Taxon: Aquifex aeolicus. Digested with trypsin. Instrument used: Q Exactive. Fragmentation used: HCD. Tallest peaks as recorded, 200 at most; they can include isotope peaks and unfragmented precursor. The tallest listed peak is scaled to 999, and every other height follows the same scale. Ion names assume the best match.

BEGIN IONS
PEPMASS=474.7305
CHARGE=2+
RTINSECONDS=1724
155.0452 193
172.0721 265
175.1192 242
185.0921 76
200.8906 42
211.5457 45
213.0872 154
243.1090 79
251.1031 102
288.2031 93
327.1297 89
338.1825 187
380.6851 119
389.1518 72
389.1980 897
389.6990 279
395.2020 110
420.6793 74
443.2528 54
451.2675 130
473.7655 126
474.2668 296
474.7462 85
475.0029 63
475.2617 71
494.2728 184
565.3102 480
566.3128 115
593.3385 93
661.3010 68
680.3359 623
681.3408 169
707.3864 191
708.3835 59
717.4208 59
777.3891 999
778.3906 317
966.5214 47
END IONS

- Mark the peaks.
  y1 175.12; y2 338.18; y3 451.27; y4 565.31; y5 680.34; y6 777.39; y6(2+) 389.20; b2 172.07; y6-NH3(2+) 380.69; b2-NH3 155.05; internal PD-CO 185.09; internal PD 213.09; internal NPD 327.13; y6(2+) M+1 389.70; y4 M+1 566.31; y5 M+1 681.34; y6 M+1 778.39

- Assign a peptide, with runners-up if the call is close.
  #1 GNPDNIYR (99%)

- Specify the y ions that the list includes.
  y1, y2, y3, y4, y5 and y6.

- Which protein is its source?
  Anthranilate synthase component 1 (trpE, O66849), residues 258 to 265.

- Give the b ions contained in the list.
  b2.

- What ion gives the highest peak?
  m/z 777.3891 is labelled y6, which refers to the last 6 residues (PDNIYR), charge 1+.